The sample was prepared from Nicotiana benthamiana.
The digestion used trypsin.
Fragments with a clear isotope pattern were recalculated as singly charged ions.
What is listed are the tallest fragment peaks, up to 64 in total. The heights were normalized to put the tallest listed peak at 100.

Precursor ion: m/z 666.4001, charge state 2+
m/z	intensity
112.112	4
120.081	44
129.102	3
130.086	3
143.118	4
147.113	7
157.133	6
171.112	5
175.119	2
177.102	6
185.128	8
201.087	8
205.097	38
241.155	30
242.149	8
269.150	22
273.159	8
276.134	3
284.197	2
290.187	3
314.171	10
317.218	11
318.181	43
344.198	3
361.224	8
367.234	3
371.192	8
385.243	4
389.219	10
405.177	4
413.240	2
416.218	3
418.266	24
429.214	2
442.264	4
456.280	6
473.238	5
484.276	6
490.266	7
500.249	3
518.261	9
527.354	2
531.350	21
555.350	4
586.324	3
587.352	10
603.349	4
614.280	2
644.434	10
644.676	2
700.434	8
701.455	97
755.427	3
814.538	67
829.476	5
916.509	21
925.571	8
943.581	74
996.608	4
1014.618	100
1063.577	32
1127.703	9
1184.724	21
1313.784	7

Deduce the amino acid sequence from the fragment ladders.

The precursor, m/z 666.4001 with charge state 2+, has neutral mass 1330.786 Da.

y ladder from the C-terminus, baseline water + proton = 19.018:
y1 147.113: +128.095 = K
y3 317.218: +170.105 = a gap that may be A + V, or G + L/I (this step gives no order)
y4 418.266: +101.048 = T
y5 531.350: +113.084 = L/I
y6 644.434: +113.084 = L/I
y7 701.455: +57.021 = G
y8 814.538: +113.083 = L/I
y9 943.581: +129.043 = E
y10 1014.618: +71.037 = A
y11 1127.703: +113.085 = L/I
y12 1184.724: +57.021 = G
From the final y ion to the whole peptide (MH+): 147.07 = F

b ions read from the N-terminal end; the starting point is a proton (1.007):
b2 205.097: +204.090 = a gap that may be F + G (this step gives no order)
b3 318.181: +113.084 = L/I
b4 389.219: +71.038 = A
b5 518.261: +129.042 = E

That gives FGLAELGLLT[gap 170.105]K; these steps do not settle the rest. Read L as L or I.

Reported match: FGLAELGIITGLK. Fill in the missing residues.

GL weighs 170.106, for the gap of 170.105.
The whole peptide comes to 1330.786 Da, against 1330.786 measured.

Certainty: 0.99
Annotated peaks:
120.081,Imm-F
129.102,y(1)-H2O
130.086,y(1)-NH3
143.118,int GL-CO
147.113,y(1)
157.133,int LA-CO
171.112,int GL
177.102,a(2)
185.128,int LA
201.087,int AE
205.097,b(2)
242.149,int GLA
284.197,int LGI
290.187,a(3)
314.171,int LAE
317.218,y(3)
318.181,b(3)
361.224,a(4)
371.192,int GLAE
385.243,int GIIT
389.219,b(4)
413.240,int ELGI
418.266,y(4)
490.266,a(5)
500.249,b(5)-H2O
518.261,b(5)
531.350,y(5)
555.350,y(11)-H2O++
644.434,y(6)
701.455,y(7)
814.538,y(8)
925.571,y(9)-H2O
943.581,y(9)
996.608,y(10)-H2O
1014.618,y(10)
1127.703,y(11)
1184.724,y(12)